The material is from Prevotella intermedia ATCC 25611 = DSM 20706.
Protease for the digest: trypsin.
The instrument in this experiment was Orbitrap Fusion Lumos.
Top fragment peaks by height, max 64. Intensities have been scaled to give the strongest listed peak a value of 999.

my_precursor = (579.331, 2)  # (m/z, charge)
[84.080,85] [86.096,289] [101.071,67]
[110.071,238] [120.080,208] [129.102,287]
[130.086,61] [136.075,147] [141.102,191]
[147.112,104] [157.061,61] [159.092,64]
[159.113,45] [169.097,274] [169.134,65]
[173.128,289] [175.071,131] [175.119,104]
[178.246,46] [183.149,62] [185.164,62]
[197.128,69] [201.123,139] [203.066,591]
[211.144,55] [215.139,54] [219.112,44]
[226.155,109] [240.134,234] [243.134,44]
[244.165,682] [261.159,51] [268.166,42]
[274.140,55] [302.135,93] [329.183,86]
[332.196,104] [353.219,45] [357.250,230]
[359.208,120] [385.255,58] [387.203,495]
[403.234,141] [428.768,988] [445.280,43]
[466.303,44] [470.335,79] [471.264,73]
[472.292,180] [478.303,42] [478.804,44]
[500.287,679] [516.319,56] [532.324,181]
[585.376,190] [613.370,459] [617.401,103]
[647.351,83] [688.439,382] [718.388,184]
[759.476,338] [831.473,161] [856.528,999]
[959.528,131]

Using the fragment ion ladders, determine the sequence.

For the precursor at m/z 579.331 in charge state 2+, the neutral mass is 1156.647 Da.

y series, C-terminal residue first, counted from water plus a proton (19.018):
y1 147.112: +128.094 = K
y2 244.165: +97.053 = P
y3 357.250: +113.085 = L/I
y4 470.335: +113.085 = L/I
y5 617.401: +147.066 = F
y6 688.439: +71.038 = A
y7 759.476: +71.037 = A
y8 856.528: +97.052 = P
MH+ minus the last y ion: 301.13 = a gap, left open

From a start of one proton (1.007), the b ions read from the N-terminal end:
b2 203.066: +202.059 = tentatively A + M, or D + S, order unknown
b3 302.135: +99.069 = V

Partial sequence: {202.059}VPAAFLLPK. L is written for L/I.

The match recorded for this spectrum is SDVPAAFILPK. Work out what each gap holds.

202.059 = SD (calculated 202.059)
The peptide's calculated mass is 1156.649 Da.

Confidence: confident, 99%
Fragment annotation: K-NH3 immonium at 84.080, L/I immonium at 86.096, F immonium at 120.080, y1-H2O at 129.102, y1-NH3 at 130.086, internal PA-CO at 141.102, y1 at 147.112, internal PA at 169.097, internal VP-CO at 169.134, a2 at 175.071, internal LP-CO at 183.149, internal VP at 197.128, b2 at 203.066, internal LP at 211.144, internal AF at 219.112, y2-H2O at 226.155, internal PAA at 240.134, y2 at 244.165, internal FI at 261.159, internal VPA at 268.166, a3 at 274.140, b3 at 302.135, internal AFI at 332.196, y3 at 357.250, internal PAAF at 387.203, internal AAFI at 403.234, y8++ at 428.768, internal AFIL at 445.280, y4 at 470.335, y9++ at 478.303, y9++ isotope at 478.804, internal PAAFI at 500.287, internal PAAFIL at 613.370, y5 at 617.401, y6 at 688.439, y7 at 759.476, y8 at 856.528
Likely co-fragmented peptide: SIQIADFPIR (2+, m/z 580.33): y1 at 175.119, b2 at 201.123, b3 at 329.183, y3 at 385.255, y4 at 532.324, y5 at 647.351, y6 at 718.388, y7 at 831.473, y8 at 959.528